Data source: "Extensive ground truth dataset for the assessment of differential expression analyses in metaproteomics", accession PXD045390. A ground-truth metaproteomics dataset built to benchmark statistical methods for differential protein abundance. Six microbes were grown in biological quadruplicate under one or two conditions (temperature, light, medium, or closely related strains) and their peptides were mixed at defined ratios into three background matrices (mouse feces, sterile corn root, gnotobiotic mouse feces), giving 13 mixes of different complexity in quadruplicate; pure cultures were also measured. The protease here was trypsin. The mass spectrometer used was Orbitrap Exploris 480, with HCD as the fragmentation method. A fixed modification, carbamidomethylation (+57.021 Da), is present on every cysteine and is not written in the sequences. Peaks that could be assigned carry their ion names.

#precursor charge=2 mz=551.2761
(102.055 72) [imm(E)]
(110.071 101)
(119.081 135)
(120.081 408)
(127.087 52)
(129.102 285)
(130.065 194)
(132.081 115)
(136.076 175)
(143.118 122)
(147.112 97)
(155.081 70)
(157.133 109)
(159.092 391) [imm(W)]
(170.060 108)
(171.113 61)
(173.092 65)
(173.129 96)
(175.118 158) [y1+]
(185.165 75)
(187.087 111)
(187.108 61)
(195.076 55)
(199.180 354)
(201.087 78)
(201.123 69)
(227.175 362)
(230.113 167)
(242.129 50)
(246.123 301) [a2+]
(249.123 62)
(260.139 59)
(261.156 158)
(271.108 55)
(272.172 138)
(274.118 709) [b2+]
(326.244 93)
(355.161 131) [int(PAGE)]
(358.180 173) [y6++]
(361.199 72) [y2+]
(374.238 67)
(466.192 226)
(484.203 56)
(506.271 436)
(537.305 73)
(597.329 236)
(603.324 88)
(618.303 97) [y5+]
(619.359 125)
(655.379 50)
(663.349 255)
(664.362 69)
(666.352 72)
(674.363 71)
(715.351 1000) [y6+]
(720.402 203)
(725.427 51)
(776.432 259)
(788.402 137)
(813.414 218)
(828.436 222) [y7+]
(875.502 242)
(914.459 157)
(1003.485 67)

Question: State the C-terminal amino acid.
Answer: Residue: arginine (R).

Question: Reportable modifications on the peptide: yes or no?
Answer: The answer is no.

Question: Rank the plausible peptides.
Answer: {"SWLPAGEWR": 0.99}
Likely interfering peptide: WTFEYLNK (2+), giving 147.112 [y1+]; 261.156 [y2+]; 374.238 [y3+]; 537.305 [y4+]; 813.414 [y6+]; 914.459 [y7+]